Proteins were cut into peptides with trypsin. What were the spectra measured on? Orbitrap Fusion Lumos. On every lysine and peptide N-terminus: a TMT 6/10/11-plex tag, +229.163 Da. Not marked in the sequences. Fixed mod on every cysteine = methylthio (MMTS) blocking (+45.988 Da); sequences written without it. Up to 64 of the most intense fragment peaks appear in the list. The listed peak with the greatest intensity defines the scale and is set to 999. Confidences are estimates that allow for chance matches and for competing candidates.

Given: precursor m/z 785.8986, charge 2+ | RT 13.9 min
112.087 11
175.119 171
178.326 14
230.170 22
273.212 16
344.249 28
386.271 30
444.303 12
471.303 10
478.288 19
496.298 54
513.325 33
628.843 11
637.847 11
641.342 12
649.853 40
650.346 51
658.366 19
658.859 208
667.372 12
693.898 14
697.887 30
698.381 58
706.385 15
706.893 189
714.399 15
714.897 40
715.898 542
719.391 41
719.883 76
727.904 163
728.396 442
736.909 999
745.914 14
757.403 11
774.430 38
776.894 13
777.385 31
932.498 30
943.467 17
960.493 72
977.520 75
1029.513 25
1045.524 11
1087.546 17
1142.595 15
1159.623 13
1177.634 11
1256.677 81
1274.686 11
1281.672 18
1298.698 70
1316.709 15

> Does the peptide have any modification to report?
Yes. To report: phosphorylation on S8.

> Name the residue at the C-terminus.
Arginine, i.e. R.

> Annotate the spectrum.
112.087 is immonium R-NH3, 175.119 is y1+, 230.170 is whole tag, 386.271 is b1+, 444.303 is y3+, 513.325 is y4-H3PO4+, 649.853 is b10-H3PO4++, 736.909 is p-H3PO4++, 757.403 is b5-NH3+, 774.430 is b5+, 776.894 is p-H2O++, 777.385 is p-NH3++, 932.498 is a7+, 943.467 is b7-NH3+, 960.493 is b7+, 1029.513 is b8-H3PO4+, 1087.546 is y10-H3PO4+, 1142.595 is b9-H3PO4+, 1298.698 is b10-H3PO4+

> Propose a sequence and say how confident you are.
#1 RATSEGES(ph)LRR, probability 99%